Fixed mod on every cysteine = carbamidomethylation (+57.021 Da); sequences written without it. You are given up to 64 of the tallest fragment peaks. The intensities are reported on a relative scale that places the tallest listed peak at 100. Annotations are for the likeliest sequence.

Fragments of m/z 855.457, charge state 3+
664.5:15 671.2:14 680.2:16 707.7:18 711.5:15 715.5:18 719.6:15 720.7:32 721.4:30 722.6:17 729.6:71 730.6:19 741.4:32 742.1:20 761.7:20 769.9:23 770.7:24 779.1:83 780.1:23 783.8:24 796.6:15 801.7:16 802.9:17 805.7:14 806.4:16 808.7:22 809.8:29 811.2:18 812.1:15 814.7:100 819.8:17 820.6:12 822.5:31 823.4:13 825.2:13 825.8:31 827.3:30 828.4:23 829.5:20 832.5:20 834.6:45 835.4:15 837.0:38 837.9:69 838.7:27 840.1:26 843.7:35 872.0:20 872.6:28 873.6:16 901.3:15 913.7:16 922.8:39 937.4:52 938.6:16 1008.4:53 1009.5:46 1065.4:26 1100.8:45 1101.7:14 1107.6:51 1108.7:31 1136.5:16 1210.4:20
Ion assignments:
* 664.5 = y6+
* 721.4 = y7+ +G
* 822.5 = y8+ +T
* 937.4 = y9+ +D
* 1008.4 = y10+ +A
* 1107.6 = y11+ +V
* 761.7 = y15++
* 825.8 = y16++ +Q
* 680.2 = b12++
* 729.6 = b13++ +V
* 779.1 = b14++ +V
* 814.7 = b15++ +A
* 872.0 = b16++ +D
* 922.8 = b17++ +T
* 1065.4 = b20++ +GDI
* 1100.8 = b21++ +A
* 722.6 = y7+ 13C
* 823.4 = y8+ 13C
* 938.6 = y9+ 13C
* 1108.7 = y11+ 13C
Call: TDKLTSLRQLTTVVADTGDIAAM[Oxidation]K
Match confidence: secure, 99%
Alternative assignments: n/a
PTMs: oxidation on M23; Monoisotopic mass: 2563.3527 Da; Matched intensity: 43%; Bonds covered: 11 of 23; Order not fixed by the main ion series: T1-R8, L10-T12, D19-I20, A22-K24

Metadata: Digestion protease: trypsin. The spectra come from LTQ Orbitrap Elite, and fragmentation was by CID. Fragment masses are of low resolution, good to about 0.5 m/z.